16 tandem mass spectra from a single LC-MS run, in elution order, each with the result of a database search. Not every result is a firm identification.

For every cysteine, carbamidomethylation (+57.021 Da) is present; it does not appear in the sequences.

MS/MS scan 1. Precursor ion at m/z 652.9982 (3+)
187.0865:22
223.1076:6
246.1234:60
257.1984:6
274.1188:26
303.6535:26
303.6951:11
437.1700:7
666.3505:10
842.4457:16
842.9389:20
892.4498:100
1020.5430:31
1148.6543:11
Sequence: SWSYGEVKKPETINYR, probability 90%
Fragment assignments: 666.3505 is y5 | 892.4498 is y7 | 1020.5430 is y8 | 1148.6543 is y9 | 842.4457 is y14^2 | 274.1188 is b2 | 246.1234 is a2 | 257.1984 is KK internal

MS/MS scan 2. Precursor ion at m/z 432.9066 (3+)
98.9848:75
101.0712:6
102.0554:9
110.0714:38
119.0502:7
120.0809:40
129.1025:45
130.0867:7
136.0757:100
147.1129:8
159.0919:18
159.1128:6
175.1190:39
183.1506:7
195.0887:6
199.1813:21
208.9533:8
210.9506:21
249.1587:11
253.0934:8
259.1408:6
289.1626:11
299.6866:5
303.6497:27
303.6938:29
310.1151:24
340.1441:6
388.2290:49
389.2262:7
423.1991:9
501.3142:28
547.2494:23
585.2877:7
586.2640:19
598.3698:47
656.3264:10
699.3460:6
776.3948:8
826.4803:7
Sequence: YLGHDLPLVNR, probability 99%
Fragment assignments: 175.1190 is y1 | 289.1626 is y2 | 388.2290 is y3 | 501.3142 is y4 | 598.3698 is y5 | 299.6866 is y5^2 | 826.4803 is y7 | 586.2640 is b5 | 699.3460 is b6 | 259.1408 is b2-H2O | 249.1587 is a2 | 195.0887 is GH internal | 253.0934 is HD internal | 310.1151 is GHD internal | 423.1991 is LGHD internal | 110.0714 is imm(H) | 136.0757 is imm(Y)

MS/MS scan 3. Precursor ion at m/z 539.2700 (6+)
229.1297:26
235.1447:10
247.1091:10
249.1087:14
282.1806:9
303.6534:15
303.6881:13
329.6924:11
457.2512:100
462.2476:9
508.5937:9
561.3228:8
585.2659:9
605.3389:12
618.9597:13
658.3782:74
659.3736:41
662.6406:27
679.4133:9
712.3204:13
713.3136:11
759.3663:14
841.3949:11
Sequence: EVIEAHYEKEYGIDTLTM(ox)HADAIKPGQR, probability 60%
Fragment assignments: 457.2512 is y4 | 229.1297 is y4^2 | 759.3663 is b19^3

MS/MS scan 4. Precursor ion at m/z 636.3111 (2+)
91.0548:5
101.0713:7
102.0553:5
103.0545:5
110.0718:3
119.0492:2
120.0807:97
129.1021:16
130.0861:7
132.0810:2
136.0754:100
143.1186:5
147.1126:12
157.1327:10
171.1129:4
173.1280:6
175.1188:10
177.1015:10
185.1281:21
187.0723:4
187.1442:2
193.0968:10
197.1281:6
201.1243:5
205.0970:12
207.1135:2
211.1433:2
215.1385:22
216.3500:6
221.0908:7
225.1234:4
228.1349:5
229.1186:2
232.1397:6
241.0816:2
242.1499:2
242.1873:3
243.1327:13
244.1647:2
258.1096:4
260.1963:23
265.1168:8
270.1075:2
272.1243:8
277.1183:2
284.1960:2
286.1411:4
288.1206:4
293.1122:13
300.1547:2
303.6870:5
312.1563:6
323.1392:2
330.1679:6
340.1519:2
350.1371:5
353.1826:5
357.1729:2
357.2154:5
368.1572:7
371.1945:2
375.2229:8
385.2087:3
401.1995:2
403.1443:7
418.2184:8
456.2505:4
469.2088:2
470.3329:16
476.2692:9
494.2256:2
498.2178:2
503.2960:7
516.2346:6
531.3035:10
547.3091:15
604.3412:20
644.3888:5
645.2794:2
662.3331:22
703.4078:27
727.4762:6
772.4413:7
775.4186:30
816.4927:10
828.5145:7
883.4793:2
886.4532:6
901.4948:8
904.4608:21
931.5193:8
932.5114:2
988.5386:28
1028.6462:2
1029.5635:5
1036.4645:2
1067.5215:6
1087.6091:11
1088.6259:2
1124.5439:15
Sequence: FGYELDATDLK, probability 99%
Fragment assignments: 147.1126 is y1 | 260.1963 is y2 | 375.2229 is y3 | 476.2692 is y4 | 547.3091 is y5 | 662.3331 is y6 | 775.4186 is y7 | 904.4608 is y8 | 1067.5215 is y9 | 1124.5439 is y10 | 205.0970 is b2 | 368.1572 is b3 | 129.1021 is y1-H2O | 130.0861 is y1-NH3 | 242.1873 is y2-H2O | 357.2154 is y3-H2O | 886.4532 is y8-H2O | 177.1015 is a2 | 187.0723 is DA internal | 193.0968 is GY-CO internal | 201.1243 is LD-CO internal | 215.1385 is EL-CO internal | 221.0908 is GY internal | 225.1234 is EL-H2O internal | 229.1186 is LD internal | 243.1327 is EL internal | 265.1168 is YE-CO internal | 270.1075 is DAT-H2O internal | 288.1206 is DAT internal | 293.1122 is YE internal | 300.1547 is LDA internal | 312.1563 is TDL-H2O internal | 330.1679 is TDL internal | 401.1995 is LDAT internal | 403.1443 is DATD internal | 102.0553 is imm(E) | 120.0807 is imm(F) | 136.0754 is imm(Y)
Probable second peptide in the scan: LAVGDIVTGTVAR (2+), giving 175.1188 is y1 | 185.1281 is b2 | 284.1960 is b3 | 503.2960 is y5 | 604.3412 is y6 | 703.4078 is y7 | 816.4927 is y8 | 931.5193 is y9 | 988.5386 is y10 | 1087.6091 is y11

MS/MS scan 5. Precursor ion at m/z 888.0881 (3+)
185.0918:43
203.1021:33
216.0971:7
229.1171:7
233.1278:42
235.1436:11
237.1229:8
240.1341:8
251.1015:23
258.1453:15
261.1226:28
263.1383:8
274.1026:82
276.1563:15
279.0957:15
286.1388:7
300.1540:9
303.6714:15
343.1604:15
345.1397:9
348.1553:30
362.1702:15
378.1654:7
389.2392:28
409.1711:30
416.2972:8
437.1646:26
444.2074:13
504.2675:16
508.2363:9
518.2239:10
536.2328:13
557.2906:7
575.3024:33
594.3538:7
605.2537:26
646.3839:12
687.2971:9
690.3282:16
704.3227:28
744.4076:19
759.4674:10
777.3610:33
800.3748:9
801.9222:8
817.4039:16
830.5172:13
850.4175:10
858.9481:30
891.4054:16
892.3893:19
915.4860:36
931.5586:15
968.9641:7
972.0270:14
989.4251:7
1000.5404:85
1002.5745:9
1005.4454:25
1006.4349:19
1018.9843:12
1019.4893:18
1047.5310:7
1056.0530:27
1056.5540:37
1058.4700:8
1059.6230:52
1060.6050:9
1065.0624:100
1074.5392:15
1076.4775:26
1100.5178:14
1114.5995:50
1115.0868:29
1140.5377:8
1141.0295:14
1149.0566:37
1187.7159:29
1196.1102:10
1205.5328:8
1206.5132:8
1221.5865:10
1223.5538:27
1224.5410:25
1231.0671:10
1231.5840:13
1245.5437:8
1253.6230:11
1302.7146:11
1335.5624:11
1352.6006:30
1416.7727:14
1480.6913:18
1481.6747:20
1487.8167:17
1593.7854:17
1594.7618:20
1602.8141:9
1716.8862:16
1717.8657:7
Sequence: TTYPYTNEVLKEFANNSDADLEK, probability 99%
Fragment assignments: 276.1563 is y2 | 389.2392 is y3 | 504.2675 is y4 | 575.3024 is y5 | 690.3282 is y6 | 777.3610 is y7 | 891.4054 is y8 | 1005.4454 is y9 | 1076.4775 is y10 | 1223.5538 is y11 | 1352.6006 is y12 | 1480.6913 is y13 | 1593.7854 is y14 | 1018.9843 is y18^2 | 1100.5178 is y19^2 | 1149.0566 is y20^2 | 203.1021 is b2 | 258.1453 is y2-H2O | 557.2906 is y5-H2O | 1058.4700 is y10-H2O | 1205.5328 is y11-H2O | 1206.5132 is y11-NH3 | 1335.5624 is y12-NH3 | 1140.5377 is y20-NH3^2 | 1221.5865 is y21-H2O^2 | 185.0918 is b2-H2O | 348.1553 is b3-H2O | 300.1540 is ADL internal | 343.1604 is NEV internal | 345.1397 is TNE internal | 362.1702 is TYP internal | 444.2074 is TNEV internal | 605.2537 is PYTNE internal | 704.3227 is PYTNEV internal | 1019.4893 is y18^2 M+1 | 1141.0295 is y20-NH3^2 M+1
Probable second peptide in the scan: SADYVEGLINDANDKGATALTEIKR (3+), giving 274.1026 is b3 | 416.2972 is y3 | 437.1646 is b4 | 536.2328 is b5 | 646.3839 is y5 | 759.4674 is y6 | 931.5586 is y8 | 1187.7159 is y11 | 1416.7727 is y13 | 1487.8167 is y14 | 1716.8862 is y16

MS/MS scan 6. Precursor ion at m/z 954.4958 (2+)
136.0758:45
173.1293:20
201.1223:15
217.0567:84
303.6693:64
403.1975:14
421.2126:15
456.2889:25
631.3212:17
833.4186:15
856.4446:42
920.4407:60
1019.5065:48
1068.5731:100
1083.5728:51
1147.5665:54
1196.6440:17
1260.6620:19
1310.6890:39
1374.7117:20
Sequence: SLYGLNLQVSTM(ox)EPALR, probability 99%
Fragment assignments: 456.2889 is y4 | 833.4186 is y7 | 920.4407 is y8 | 1019.5065 is y9 | 1147.5665 is y10 | 1260.6620 is y11 | 1374.7117 is y12 | 201.1223 is b2 | 421.2126 is b4 | 856.4446 is y8-CH4SO | 1083.5728 is y10-CH4SO | 403.1975 is b4-H2O | 631.3212 is b6-NH3 | 173.1293 is a2 | 136.0758 is imm(Y)

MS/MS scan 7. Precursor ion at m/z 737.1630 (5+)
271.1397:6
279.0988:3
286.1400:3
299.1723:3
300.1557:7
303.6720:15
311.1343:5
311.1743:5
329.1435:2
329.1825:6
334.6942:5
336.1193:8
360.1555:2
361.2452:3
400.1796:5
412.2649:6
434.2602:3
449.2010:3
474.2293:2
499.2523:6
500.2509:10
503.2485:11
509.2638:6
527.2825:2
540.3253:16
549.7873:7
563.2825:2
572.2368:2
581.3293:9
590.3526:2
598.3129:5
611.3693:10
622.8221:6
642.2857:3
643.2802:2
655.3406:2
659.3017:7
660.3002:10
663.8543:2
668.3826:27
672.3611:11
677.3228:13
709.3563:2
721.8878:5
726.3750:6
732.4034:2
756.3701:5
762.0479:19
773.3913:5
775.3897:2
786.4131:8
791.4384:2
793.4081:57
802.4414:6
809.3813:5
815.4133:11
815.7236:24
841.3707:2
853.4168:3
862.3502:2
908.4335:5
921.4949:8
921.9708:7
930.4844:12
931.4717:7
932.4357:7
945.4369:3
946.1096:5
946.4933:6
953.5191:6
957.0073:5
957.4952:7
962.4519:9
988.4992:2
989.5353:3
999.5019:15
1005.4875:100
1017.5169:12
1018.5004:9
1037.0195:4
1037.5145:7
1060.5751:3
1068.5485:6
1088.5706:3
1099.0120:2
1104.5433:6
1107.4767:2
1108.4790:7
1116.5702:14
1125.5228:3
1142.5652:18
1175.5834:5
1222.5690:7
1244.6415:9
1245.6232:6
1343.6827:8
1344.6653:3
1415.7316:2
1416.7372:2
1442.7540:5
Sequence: LNTYANLGDYICPNCGFHRPHLDYSLTQLTK, probability 90%
Fragment assignments: 361.2452 is y3 | 590.3526 is y5 | 953.5191 is y8 | 1068.5485 is y9 | 1415.7316 is y12 | 957.0073 is y16^2 | 1037.0195 is y17^2 | 1142.5652 is y19^2 | 762.0479 is y19^3 | 1222.5690 is y20^2 | 329.1825 is b3 | 563.2825 is b5 | 677.3228 is b6 | 962.4519 is b9 | 1125.5228 is b10 | 311.1743 is b3-H2O | 474.2293 is b4-H2O | 659.3017 is b6-H2O | 660.3002 is b6-NH3 | 773.3913 is b7-NH3 | 945.4369 is b9-NH3 | 1108.4790 is b10-NH3 | 1037.5145 is y17^2 M+1 | 1416.7372 is y12 M+1
Probable second peptide in the scan: RALAQAGFDSVQVVEAQAVPDPDFSTVK (4+), giving 412.2649 is b4 | 434.2602 is y4 | 540.3253 is b5 | 581.3293 is y5 | 668.3826 is b7 | 793.4081 is y7 | 908.4335 is y8 | 930.4844 is b9 | 1005.4875 is y9 | 1017.5169 is b10 | 1244.6415 is b12

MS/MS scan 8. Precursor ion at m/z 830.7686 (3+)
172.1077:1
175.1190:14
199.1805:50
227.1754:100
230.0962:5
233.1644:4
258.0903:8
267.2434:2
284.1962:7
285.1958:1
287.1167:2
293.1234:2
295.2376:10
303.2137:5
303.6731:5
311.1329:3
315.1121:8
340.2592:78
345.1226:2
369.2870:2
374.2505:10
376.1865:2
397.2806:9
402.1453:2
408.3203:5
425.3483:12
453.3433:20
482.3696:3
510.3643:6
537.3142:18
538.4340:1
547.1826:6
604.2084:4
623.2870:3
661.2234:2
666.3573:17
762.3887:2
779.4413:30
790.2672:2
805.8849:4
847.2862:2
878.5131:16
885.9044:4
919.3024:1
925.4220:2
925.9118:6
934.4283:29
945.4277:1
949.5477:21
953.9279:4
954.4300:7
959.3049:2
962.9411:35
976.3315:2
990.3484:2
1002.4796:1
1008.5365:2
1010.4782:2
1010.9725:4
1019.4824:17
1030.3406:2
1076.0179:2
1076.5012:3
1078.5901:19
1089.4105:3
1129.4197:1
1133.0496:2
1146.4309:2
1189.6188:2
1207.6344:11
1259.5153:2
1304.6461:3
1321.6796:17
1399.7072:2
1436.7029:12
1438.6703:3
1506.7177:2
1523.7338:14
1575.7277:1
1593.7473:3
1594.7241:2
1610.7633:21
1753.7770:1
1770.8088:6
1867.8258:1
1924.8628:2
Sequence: LLLIIGPCSSDNEEAVLEYAKR, probability 99%
Fragment assignments: 175.1190 is y1 | 303.2137 is y2 | 374.2505 is y3 | 537.3142 is y4 | 666.3573 is y5 | 779.4413 is y6 | 878.5131 is y7 | 949.5477 is y8 | 1078.5901 is y9 | 1207.6344 is y10 | 1321.6796 is y11 | 1436.7029 is y12 | 1523.7338 is y13 | 1610.7633 is y14 | 805.8849 is y14^2 | 1770.8088 is y15 | 885.9044 is y15^2 | 934.4283 is y16^2 | 1924.8628 is y17 | 962.9411 is y17^2 | 1019.4824 is y18^2 | 1076.0179 is y19^2 | 227.1754 is b2 | 340.2592 is b3 | 453.3433 is b4 | 1189.6188 is y10-H2O | 1304.6461 is y11-NH3 | 1506.7177 is y13-NH3 | 1593.7473 is y14-NH3 | 1753.7770 is y15-NH3 | 925.4220 is y16-H2O^2 | 925.9118 is y16-NH3^2 | 953.9279 is y17-H2O^2 | 954.4300 is y17-NH3^2 | 1010.4782 is y18-H2O^2 | 1010.9725 is y18-NH3^2 | 199.1805 is a2 | 425.3483 is a4 | 230.0962 is PC-CO internal | 258.0903 is PC internal | 284.1962 is IIG internal | 315.1121 is GPC internal | 345.1226 is PCS internal | 397.2806 is LIIG internal | 402.1453 is GPCS internal | 547.1826 is PCSSD internal | 661.2234 is PCSSDN internal

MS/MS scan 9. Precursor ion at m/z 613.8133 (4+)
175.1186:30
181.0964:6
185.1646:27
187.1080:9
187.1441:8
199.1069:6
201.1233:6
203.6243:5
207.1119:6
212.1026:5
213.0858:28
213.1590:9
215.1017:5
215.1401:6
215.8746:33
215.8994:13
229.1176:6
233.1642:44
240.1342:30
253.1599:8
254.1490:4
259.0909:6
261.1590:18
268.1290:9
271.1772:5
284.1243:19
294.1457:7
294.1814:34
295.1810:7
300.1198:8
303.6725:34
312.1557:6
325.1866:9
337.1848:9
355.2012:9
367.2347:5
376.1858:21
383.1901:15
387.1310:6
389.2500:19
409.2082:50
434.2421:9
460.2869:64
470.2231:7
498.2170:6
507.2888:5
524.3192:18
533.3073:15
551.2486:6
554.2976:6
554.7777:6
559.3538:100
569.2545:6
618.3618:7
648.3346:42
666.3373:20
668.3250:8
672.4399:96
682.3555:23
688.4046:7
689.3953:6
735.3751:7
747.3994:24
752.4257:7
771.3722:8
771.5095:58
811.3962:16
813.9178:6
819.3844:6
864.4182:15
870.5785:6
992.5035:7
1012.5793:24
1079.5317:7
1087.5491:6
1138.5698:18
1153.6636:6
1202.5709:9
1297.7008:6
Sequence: EKPPVDVEEVKDYLEQM(ox)LFK, probability 90%
Fragment assignments: 294.1814 is y2 | 554.2976 is y4 | 682.3555 is y5 | 811.3962 is y6 | 1087.5491 is y8 | 1202.5709 is y9 | 355.2012 is b3 | 666.3373 is b6 | 618.3618 is y5-CH4SO | 1138.5698 is y9-CH4SO | 771.3722 is y12-NH3^2 | 240.1342 is b2-H2O | 337.1848 is b3-H2O | 434.2421 is b4-H2O | 533.3073 is b5-H2O | 648.3346 is b6-H2O | 747.3994 is b7-H2O | 312.1557 is PVD internal | 409.2082 is PPVD internal
Probable second peptide in the scan: FLDIKAPNLPTSPDAVVIVATIR (4+), giving 175.1186 is y1 | 261.1590 is b2 | 376.1858 is b3 | 389.2500 is y3 | 460.2869 is y4 | 559.3538 is y5 | 672.4399 is y6 | 771.5095 is y7 | 870.5785 is y8 | 1012.5793 is b9 | 1297.7008 is b12

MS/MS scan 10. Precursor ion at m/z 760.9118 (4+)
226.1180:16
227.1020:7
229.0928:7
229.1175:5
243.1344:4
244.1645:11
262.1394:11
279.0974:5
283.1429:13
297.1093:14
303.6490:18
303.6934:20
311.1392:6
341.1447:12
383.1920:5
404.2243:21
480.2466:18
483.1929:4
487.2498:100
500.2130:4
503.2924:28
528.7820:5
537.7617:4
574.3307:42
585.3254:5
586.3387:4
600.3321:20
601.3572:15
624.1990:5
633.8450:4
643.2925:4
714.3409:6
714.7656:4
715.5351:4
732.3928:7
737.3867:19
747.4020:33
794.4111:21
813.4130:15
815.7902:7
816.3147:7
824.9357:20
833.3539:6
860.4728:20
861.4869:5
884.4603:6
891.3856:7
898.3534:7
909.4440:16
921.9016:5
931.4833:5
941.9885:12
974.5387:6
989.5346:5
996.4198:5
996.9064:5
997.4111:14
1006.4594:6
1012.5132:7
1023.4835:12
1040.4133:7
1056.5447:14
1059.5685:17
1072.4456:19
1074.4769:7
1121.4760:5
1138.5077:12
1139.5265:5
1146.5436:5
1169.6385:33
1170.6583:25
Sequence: LKAKEEEIDLPPLGDYAVAQLFLPQDK, probability 90%
Fragment assignments: 262.1394 is y2 | 487.2498 is y4 | 600.3321 is y5 | 747.4020 is y6 | 860.4728 is y7 | 1059.5685 is y9 | 1056.5447 is b9 | 528.7820 is b9^2 | 1169.6385 is b10 | 585.3254 is b10^2 | 633.8450 is b11^2 | 824.9357 is b15^2 | 941.9885 is b17^2 | 341.1447 is PQD internal | 383.1920 is PLGD internal | 480.2466 is PPLGD internal

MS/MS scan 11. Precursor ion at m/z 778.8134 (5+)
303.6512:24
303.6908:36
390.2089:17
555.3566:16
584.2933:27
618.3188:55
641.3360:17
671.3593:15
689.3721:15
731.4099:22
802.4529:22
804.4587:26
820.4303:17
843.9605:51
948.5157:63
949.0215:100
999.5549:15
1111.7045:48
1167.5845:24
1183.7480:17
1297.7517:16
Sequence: LHHVTTIYSDIAELNWTPISDWDAPLDKVVLTVK, probability 60%
Fragment assignments: 1111.7045 is y10 | 1297.7517 is y12 | 948.5157 is y17^2 | 689.3721 is b6 | 802.4529 is b7 | 1167.5845 is b10 | 584.2933 is b10^2 | 671.3593 is b6-H2O | 949.0215 is y17^2 M+1

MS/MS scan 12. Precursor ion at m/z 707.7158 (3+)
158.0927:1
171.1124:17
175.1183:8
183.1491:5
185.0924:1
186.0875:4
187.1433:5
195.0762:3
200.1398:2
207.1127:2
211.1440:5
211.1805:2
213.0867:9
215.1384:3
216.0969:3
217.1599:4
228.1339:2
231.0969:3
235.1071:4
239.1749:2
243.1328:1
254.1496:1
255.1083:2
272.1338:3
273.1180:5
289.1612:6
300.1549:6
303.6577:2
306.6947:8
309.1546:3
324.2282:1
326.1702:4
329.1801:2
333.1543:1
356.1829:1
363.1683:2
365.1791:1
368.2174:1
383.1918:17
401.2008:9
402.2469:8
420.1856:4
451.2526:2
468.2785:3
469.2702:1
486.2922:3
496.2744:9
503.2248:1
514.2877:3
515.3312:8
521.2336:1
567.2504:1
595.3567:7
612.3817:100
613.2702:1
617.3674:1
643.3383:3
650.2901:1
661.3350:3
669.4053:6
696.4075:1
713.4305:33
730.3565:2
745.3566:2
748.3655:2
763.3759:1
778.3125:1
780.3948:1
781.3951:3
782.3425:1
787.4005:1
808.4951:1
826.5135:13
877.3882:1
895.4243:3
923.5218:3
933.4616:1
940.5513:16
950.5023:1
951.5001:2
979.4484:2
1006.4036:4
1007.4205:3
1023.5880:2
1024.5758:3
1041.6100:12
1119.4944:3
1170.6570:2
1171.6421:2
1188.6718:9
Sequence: GLETIFSGQFTNLTPLINR, probability 99%
Fragment assignments: 175.1183 is y1 | 289.1612 is y2 | 402.2469 is y3 | 515.3312 is y4 | 612.3817 is y5 | 306.6947 is y5^2 | 713.4305 is y6 | 826.5135 is y7 | 940.5513 is y8 | 1041.6100 is y9 | 1188.6718 is y10 | 171.1124 is b2 | 300.1549 is b3 | 401.2008 is b4 | 514.2877 is b5 | 933.4616 is b9 | 158.0927 is y1-NH3 | 272.1338 is y2-NH3 | 595.3567 is y5-NH3 | 696.4075 is y6-NH3 | 808.4951 is y7-H2O | 923.5218 is y8-NH3 | 1023.5880 is y9-H2O | 1024.5758 is y9-NH3 | 1170.6570 is y10-H2O | 1171.6421 is y10-NH3 | 383.1918 is b4-H2O | 496.2744 is b5-H2O | 643.3383 is b6-H2O | 787.4005 is b8-H2O | 486.2922 is a5 | 183.1491 is PL-CO internal | 186.0875 is GQ internal | 187.1433 is TI-CO internal | 200.1398 is NL-CO internal | 207.1127 is FS-CO internal | 211.1440 is PL internal | 213.0867 is ET-H2O internal | 215.1384 is TI internal | 216.0969 is TN internal | 228.1339 is NL internal | 231.0969 is ET internal | 235.1071 is FS internal | 243.1328 is LE internal | 255.1083 is SGQ-H2O internal | 273.1180 is SGQ internal | 324.2282 is PLI internal | 329.1801 is TNL internal | 333.1543 is GQF internal | 363.1683 is FTN internal | 420.1856 is FSGQ internal

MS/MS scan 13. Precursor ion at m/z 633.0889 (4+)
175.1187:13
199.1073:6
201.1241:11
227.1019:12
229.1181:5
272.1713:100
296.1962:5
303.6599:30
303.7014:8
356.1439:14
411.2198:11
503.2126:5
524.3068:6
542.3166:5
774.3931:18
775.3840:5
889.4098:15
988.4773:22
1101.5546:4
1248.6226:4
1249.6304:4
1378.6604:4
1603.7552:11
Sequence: EVISLIPEEFIVDGFQGIRDPR, probability 60%
Fragment assignments: 175.1187 is y1 | 272.1713 is y2 | 229.1181 is b2 | 542.3166 is b5 | 411.2198 is b4-H2O | 524.3068 is b5-H2O | 201.1241 is a2 | 199.1073 is PE-CO internal | 227.1019 is PE internal | 356.1439 is PEE internal | 503.2126 is PEEF internal

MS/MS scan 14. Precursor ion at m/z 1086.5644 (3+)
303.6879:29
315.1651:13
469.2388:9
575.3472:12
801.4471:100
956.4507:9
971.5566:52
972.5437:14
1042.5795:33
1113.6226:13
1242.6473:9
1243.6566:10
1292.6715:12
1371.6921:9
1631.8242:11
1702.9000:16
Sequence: SINATINLDAYEHIAFLEEAAGLPETVSLR, probability 90%
Fragment assignments: 575.3472 is y5 | 801.4471 is y7 | 971.5566 is y9 | 1042.5795 is y10 | 1113.6226 is y11 | 1242.6473 is y12 | 1371.6921 is y13 | 1702.9000 is y16 | 315.1651 is b3 | 469.2388 is b5-H2O | 1243.6566 is y12 M+1

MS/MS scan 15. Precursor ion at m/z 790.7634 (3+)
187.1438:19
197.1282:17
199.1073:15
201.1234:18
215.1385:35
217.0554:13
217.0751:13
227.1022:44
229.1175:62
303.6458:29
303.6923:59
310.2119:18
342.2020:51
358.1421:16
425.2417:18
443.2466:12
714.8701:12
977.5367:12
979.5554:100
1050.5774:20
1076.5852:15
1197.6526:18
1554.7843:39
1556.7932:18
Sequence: IDILTLFPEMFAPLEHSIVGK, probability 90%
Fragment assignments: 979.5554 is y9 | 1050.5774 is y10 | 1197.6526 is y11 | 1554.7843 is y14 | 229.1175 is b2 | 342.2020 is b3 | 201.1234 is a2 | 187.1438 is LT-CO internal | 197.1282 is LT-H2O internal | 199.1073 is PE-CO internal | 215.1385 is LT internal | 227.1022 is PE internal | 358.1421 is PEM internal | 443.2466 is DILT internal

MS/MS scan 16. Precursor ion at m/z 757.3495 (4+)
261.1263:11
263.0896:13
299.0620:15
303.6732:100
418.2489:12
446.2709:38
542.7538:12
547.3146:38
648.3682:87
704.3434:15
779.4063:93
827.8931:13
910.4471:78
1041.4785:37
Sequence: IM(ox)EAEIIHMIDNIDAEMMMMTTALSR, probability 75% / IMEAEIIHM(ox)IDNIDAEMMMMTTALSR, probability 10%
Positional isomers that this scan does not fully resolve.
Fragment assignments under the best match: 446.2709 is y4 | 547.3146 is y5 | 648.3682 is y6 | 779.4063 is y7 | 910.4471 is y8 | 1041.4785 is y9 | 261.1263 is b2 | 827.8931 is b14^2 | 263.0896 is MM internal

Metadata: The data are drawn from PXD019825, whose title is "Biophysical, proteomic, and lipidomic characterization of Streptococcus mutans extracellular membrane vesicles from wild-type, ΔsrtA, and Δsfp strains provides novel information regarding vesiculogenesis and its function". The sample material stems from Streptococcus mutans serotype C. Recorded for this sample: material: cytoplasmic membrane; medium: Terleckyj defined medium; genotype: wild type. Peptides were produced with trypsin as the protease. MS instrument: Q Exactive HF.